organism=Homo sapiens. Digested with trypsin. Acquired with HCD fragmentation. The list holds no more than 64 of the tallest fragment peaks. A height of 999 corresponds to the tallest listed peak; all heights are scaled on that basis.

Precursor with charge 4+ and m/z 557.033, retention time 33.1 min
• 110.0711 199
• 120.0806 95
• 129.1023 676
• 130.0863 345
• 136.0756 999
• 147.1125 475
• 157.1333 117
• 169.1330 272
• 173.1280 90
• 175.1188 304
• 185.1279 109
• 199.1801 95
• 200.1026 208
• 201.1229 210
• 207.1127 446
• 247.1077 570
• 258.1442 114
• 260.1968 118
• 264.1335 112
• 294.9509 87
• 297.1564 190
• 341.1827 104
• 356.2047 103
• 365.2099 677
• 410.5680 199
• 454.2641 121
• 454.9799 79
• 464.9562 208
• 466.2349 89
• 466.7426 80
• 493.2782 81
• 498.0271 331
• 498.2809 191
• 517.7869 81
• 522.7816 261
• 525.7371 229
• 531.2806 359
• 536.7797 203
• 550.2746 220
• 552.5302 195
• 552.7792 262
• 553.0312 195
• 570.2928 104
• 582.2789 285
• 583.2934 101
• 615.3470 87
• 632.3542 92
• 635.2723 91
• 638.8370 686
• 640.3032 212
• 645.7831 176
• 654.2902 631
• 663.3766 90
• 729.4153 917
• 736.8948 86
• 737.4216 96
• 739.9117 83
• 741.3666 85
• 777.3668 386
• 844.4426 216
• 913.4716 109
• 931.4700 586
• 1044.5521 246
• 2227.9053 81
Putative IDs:
1) QYSTKGGM[Oxidation]GAALLSDPDKIEK - highly likely, 90%
Monoisotopic mass: 2224.1045 Da | Taxon: Homo sapiens | Precursor neutral mass: 2224.103 Da | Residues whose order the peaks leave open: Q1-L12, D17-E20
Ion assignments: 147.1125: y1, 632.3542: y5, 729.4153: y6, 365.2099: y6++, 844.4426: y7, 931.4700: y8, 466.2349: y8++, 1044.5521: y9, 522.7816: y9++, 129.1023: y1-H2O, 130.0863: y1-NH3, 258.1442: y2-H2O, 356.2047: y6-H2O++, 913.4716: y8-H2O, 525.7371: b11-H2O++, 582.2789: b12-H2O++, 264.1335: a2, 552.5302: p-H2O++++, 552.7792: p-NH3++++, 157.1333: internal-AL-CO, 173.1280: internal-LS-CO, 185.1279: internal-AL, 200.1026: internal-GAA, 201.1229: internal-LS, 341.1827: internal-PDK, 454.2641: internal-PDKI, 136.0756: immonium Y, 553.0312: p-NH3++++ 13C